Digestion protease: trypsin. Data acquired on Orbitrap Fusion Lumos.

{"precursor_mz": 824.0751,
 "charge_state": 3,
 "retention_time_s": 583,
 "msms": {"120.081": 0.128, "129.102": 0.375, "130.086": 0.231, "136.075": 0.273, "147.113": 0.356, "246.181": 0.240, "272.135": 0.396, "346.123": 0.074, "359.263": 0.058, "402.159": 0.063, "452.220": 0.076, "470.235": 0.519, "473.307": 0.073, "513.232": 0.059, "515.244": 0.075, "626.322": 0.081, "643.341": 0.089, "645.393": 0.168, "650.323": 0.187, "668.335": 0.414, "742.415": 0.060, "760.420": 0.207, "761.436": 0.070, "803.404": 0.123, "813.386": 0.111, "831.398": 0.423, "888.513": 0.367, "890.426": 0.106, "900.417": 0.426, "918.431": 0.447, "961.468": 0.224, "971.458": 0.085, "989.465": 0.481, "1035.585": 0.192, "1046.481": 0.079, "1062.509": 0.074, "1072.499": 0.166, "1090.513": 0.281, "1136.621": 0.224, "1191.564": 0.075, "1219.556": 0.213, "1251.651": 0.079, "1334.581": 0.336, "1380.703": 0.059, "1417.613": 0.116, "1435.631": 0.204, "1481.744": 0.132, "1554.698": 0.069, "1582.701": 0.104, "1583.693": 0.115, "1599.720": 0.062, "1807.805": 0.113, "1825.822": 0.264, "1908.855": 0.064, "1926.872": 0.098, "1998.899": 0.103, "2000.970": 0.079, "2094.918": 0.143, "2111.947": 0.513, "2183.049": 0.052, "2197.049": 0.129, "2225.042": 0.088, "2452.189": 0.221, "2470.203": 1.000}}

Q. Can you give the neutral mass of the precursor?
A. Take the m/z, subtract 1.00728, multiply what remains by 3, and you get 2469.203 Da.

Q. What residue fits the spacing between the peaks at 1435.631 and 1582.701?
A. The residue mass of phenylalanine (F) is 147.068, which matches the gap of 147.070.

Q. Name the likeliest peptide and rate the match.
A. RDPTPTYSATEDTFKDTANLVK
Confidence in the match: 99%

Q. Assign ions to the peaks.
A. 120.081 -> Imm-F; 129.102 -> y1-H2O; 130.086 -> y1-NH3; 136.075 -> Imm-Y; 147.113 -> y1; 246.181 -> y2; 272.135 -> b2; 346.123 -> TED internal; 359.263 -> y3; 402.159 -> DTAN internal; 452.220 -> b4-H2O; 470.235 -> b4; 473.307 -> y4; 645.393 -> y6; 650.323 -> b6-H2O; 668.335 -> b6; 760.420 -> y7; 803.404 -> a7; 813.386 -> b7-H2O; 831.398 -> b7; 888.513 -> y8; 900.417 -> b8-H2O; 918.431 -> b8; 961.468 -> a9; 971.458 -> b9-H2O; 989.465 -> b9; 1035.585 -> y9; 1072.499 -> b10-H2O; 1090.513 -> b10; 1136.621 -> y10; 1191.564 -> a11; 1219.556 -> b11; 1251.651 -> y11; 1334.581 -> b12; 1380.703 -> y12; 1417.613 -> b13-H2O; 1435.631 -> b13; 1481.744 -> y13; 1554.698 -> a14; 1582.701 -> b14; 1583.693 -> b14 iso1; 1807.805 -> b16-H2O; 1825.822 -> b16; 1908.855 -> b17-H2O; 1926.872 -> b17; 2000.970 -> y18; 2094.918 -> b19-NH3; 2111.947 -> b19; 2197.049 -> a20; 2225.042 -> b20; 2470.203 -> precursor

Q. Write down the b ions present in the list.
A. b2, b4, b6, b7, b8, b9, b10, b11, b12, b13, b14, b16, b17, b19 and b20.

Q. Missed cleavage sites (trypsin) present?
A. 2, namely after R1 and K15.